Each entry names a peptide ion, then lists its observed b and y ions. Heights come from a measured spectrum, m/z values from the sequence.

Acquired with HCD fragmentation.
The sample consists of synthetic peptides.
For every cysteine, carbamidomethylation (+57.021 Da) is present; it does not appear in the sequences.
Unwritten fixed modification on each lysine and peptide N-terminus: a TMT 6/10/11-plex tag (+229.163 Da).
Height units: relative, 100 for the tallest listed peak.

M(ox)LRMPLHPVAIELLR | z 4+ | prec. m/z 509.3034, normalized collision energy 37
m/z=562.817; relInt=100; ion=b(7)^2
m/z=714.451; relInt=100; ion=y(6)
m/z=494.288; relInt=46; ion=b(6)^2
m/z=530.330; relInt=26; ion=y(4)
m/z=175.119; relInt=24; ion=y(1)
m/z=643.414; relInt=23; ion=y(5)
m/z=813.519; relInt=22; ion=y(7)
m/z=455.790; relInt=14; ion=y(8)^2
m/z=401.287; relInt=12; ion=y(3)
m/z=910.572; relInt=12; ion=y(8)
m/z=375.547; relInt=11; ion=b(7)^3
m/z=464.600; relInt=8; ion=b(10)^3
m/z=440.921; relInt=7; ion=b(9)^3
m/z=696.396; relInt=5; ion=b(10)^2
m/z=987.568; relInt=5; ion=b(6)
m/z=288.203; relInt=4; ion=y(2)
m/z=407.898; relInt=4; ion=b(8)^3
m/z=389.219; relInt=3; ion=b(4)^2
m/z=437.746; relInt=3; ion=b(5)^2
m/z=629.388; relInt=3; ion=y(11)^2
m/z=323.699; relInt=2; ion=b(3)^2
m/z=490.290; relInt=2; ion=b(2)
m/z=611.344; relInt=2; ion=b(8)^2

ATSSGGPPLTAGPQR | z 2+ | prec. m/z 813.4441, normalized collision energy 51
m/z=690.362; relInt=100; ion=b(6)
m/z=301.207; relInt=60; ion=b(1)
m/z=175.119; relInt=49; ion=y(1)
m/z=633.341; relInt=37; ion=b(5)
m/z=402.255; relInt=32; ion=b(2)
m/z=489.287; relInt=22; ion=b(3)
m/z=576.319; relInt=20; ion=b(4)
m/z=457.252; relInt=13; ion=y(4)
m/z=528.289; relInt=12; ion=y(5)
m/z=400.230; relInt=9; ion=y(3)
m/z=787.415; relInt=7; ion=b(7)
m/z=629.337; relInt=6; ion=y(6)
m/z=936.526; relInt=4; ion=y(9)
m/z=839.473; relInt=3; ion=y(8)
m/z=303.178; relInt=2; ion=y(2)
m/z=742.421; relInt=2; ion=y(7)
m/z=997.552; relInt=2; ion=b(9)
m/z=1050.569; relInt=2; ion=y(11)
m/z=569.304; relInt=1; ion=y(12)^2
m/z=884.468; relInt=1; ion=b(8)
m/z=1137.601; relInt=1; ion=y(12)

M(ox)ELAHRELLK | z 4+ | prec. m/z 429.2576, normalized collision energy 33
m/z=548.345; relInt=100; ion=y(7)^2
m/z=512.827; relInt=73; ion=y(6)^2
m/z=376.276; relInt=63; ion=y(1)
m/z=506.248; relInt=47; ion=b(2)
m/z=489.360; relInt=20; ion=y(2)
m/z=377.206; relInt=16; ion=b(1)
m/z=444.297; relInt=15; ion=y(5)^2
m/z=342.220; relInt=14; ion=y(6)^3
m/z=556.790; relInt=8; ion=b(7)^2
m/z=365.899; relInt=7; ion=y(7)^3
m/z=613.332; relInt=7; ion=b(8)^2
m/z=619.332; relInt=7; ion=b(3)
m/z=371.529; relInt=6; ion=b(7)^3
m/z=604.887; relInt=6; ion=y(8)^2
m/z=731.486; relInt=4; ion=y(4)
m/z=403.594; relInt=3; ion=y(8)^3
m/z=602.444; relInt=3; ion=y(3)
m/z=669.409; relInt=3; ion=y(9)^2
m/z=690.369; relInt=3; ion=b(4)
m/z=409.224; relInt=2; ion=b(8)^3
m/z=245.184; relInt=1; ion=y(2)^2
m/z=328.515; relInt=1; ion=b(6)^3
m/z=492.268; relInt=1; ion=b(6)^2

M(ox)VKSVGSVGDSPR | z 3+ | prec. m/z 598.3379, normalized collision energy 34
m/z=359.204; relInt=100; ion=y(3)
m/z=717.905; relInt=27; ion=b(10)^2
m/z=175.119; relInt=14; ion=y(1)
m/z=272.172; relInt=8; ion=y(2)
m/z=510.320; relInt=8; ion=b(5)^2
m/z=708.904; relInt=8; ion=y(12)^2
m/z=774.374; relInt=7; ion=y(8)
m/z=582.347; relInt=5; ion=b(7)^2
m/z=761.421; relInt=5; ion=b(11)^2
m/z=377.206; relInt=4; ion=b(1)
m/z=460.786; relInt=4; ion=b(4)^2
m/z=659.370; relInt=4; ion=y(11)^2
m/z=417.270; relInt=3; ion=b(3)^2
m/z=531.252; relInt=3; ion=y(5)
m/z=631.881; relInt=3; ion=b(8)^2
m/z=538.831; relInt=2; ion=b(6)^2
m/z=630.321; relInt=2; ion=y(6)
m/z=660.391; relInt=2; ion=b(9)^2
m/z=873.442; relInt=2; ion=y(9)
m/z=960.474; relInt=2; ion=y(10)
m/z=717.353; relInt=1; ion=y(7)

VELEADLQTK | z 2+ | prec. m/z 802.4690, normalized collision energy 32
m/z=886.472; relInt=100; ion=b(6)
m/z=458.281; relInt=79; ion=b(2)
m/z=718.466; relInt=78; ion=y(4)
m/z=329.239; relInt=52; ion=b(1)
m/z=700.408; relInt=50; ion=b(4)
m/z=477.323; relInt=46; ion=y(2)
m/z=376.276; relInt=44; ion=y(1)
m/z=904.530; relInt=37; ion=y(6)
m/z=1275.699; relInt=33; ion=y(9)
m/z=571.365; relInt=31; ion=b(3)
m/z=1127.615; relInt=29; ion=b(8)
m/z=1146.657; relInt=29; ion=y(8)
m/z=605.382; relInt=27; ion=y(3)
m/z=1033.573; relInt=26; ion=y(7)
m/z=771.445; relInt=24; ion=b(5)
m/z=833.493; relInt=23; ion=y(5)
m/z=999.556; relInt=22; ion=b(7)
m/z=1228.662; relInt=10; ion=b(9)

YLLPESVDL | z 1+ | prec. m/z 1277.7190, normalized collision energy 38
m/z=506.318; relInt=100; ion=b(2)
m/z=393.234; relInt=93; ion=b(1)
m/z=619.402; relInt=40; ion=b(3)
m/z=845.497; relInt=5; ion=b(5)
m/z=247.129; relInt=3; ion=y(2)
m/z=659.325; relInt=3; ion=y(6)
m/z=932.529; relInt=3; ion=b(6)
m/z=1146.624; relInt=1; ion=b(8)

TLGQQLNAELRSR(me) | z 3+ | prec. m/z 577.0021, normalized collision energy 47
m/z=501.323; relInt=100; ion=b(3)
m/z=629.382; relInt=77; ion=b(4)
m/z=444.302; relInt=73; ion=b(2)
m/z=331.218; relInt=69; ion=b(1)
m/z=189.135; relInt=63; ion=y(1)
m/z=273.180; relInt=34; ion=y(4)^2
m/z=276.167; relInt=28; ion=y(2)
m/z=757.441; relInt=28; ion=b(5)
m/z=643.352; relInt=12; ion=y(11)^2
m/z=545.352; relInt=9; ion=y(4)
m/z=859.474; relInt=7; ion=y(7)
m/z=373.219; relInt=6; ion=y(6)^2
m/z=430.241; relInt=6; ion=y(7)^2
m/z=486.783; relInt=6; ion=y(8)^2
m/z=745.432; relInt=6; ion=y(6)
m/z=550.812; relInt=5; ion=y(9)^2
m/z=674.394; relInt=4; ion=y(5)
m/z=870.525; relInt=4; ion=b(6)
m/z=432.268; relInt=3; ion=y(3)
m/z=614.841; relInt=3; ion=y(10)^2
m/z=699.894; relInt=3; ion=y(12)^2
m/z=972.559; relInt=3; ion=y(8)
m/z=1228.676; relInt=3; ion=y(10)

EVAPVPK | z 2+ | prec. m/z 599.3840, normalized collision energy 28
m/z=473.328; relInt=100; ion=y(2)
m/z=529.318; relInt=89; ion=b(3)
m/z=669.450; relInt=65; ion=y(4)
m/z=359.213; relInt=45; ion=b(1)
m/z=458.281; relInt=45; ion=b(2)
m/z=725.440; relInt=35; ion=b(5)
m/z=740.487; relInt=26; ion=y(5)
m/z=839.555; relInt=13; ion=y(6)
m/z=626.371; relInt=5; ion=b(4)
m/z=572.397; relInt=4; ion=y(3)
m/z=376.276; relInt=2; ion=y(1)

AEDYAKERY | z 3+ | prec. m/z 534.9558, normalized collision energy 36
m/z=545.277; relInt=100; ion=b(3)
m/z=529.795; relInt=48; ion=y(6)^2
m/z=448.264; relInt=38; ion=y(5)^2
m/z=633.343; relInt=23; ion=b(7)^2
m/z=568.821; relInt=16; ion=b(6)^2
m/z=708.340; relInt=16; ion=b(4)
m/z=430.250; relInt=12; ion=b(2)
m/z=338.182; relInt=11; ion=y(2)
m/z=301.207; relInt=7; ion=b(1)
m/z=587.309; relInt=6; ion=y(7)^2
m/z=779.377; relInt=5; ion=b(5)
m/z=182.081; relInt=3; ion=y(1)
m/z=467.225; relInt=3; ion=y(3)
m/z=651.830; relInt=3; ion=y(8)^2
m/z=895.520; relInt=2; ion=y(5)